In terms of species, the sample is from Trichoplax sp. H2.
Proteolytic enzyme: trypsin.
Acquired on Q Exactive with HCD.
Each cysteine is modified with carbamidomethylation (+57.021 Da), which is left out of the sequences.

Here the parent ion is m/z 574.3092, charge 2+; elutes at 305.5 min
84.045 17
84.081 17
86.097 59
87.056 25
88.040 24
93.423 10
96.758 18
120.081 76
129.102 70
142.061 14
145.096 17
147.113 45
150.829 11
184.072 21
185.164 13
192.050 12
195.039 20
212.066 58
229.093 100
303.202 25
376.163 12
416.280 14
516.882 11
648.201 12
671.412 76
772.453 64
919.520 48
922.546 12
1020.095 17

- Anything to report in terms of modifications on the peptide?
  No modifications to list.

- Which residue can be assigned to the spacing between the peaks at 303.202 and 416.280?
  Spacing 113.078 -> leucine or isoleucine (L/I), residue mass 113.084.

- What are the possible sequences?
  {"NNFTGPTIGVK": "high"}

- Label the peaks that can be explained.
  y(1) (147.113), y(3) (303.202), y(4) (416.280), y(7) (671.412), y(8) (772.453), y(9) (919.520), b(2) (229.093), b(3) (376.163), y(1)-H2O (129.102), b(2)-NH3 (212.066), a(1) (87.056), immonium K-NH3 (84.081), immonium L/I (86.097), immonium F (120.081)

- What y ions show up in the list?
  y1, y3, y4, y7, y8 and y9.

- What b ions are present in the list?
  b2 and b3.

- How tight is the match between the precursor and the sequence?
  Using the theoretical m/z of 574.3089, one obtains an error of +0.5 ppm.

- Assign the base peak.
  The identity of the m/z 229.093 peak is b(2): the first 2 residues (NN), charge 1+.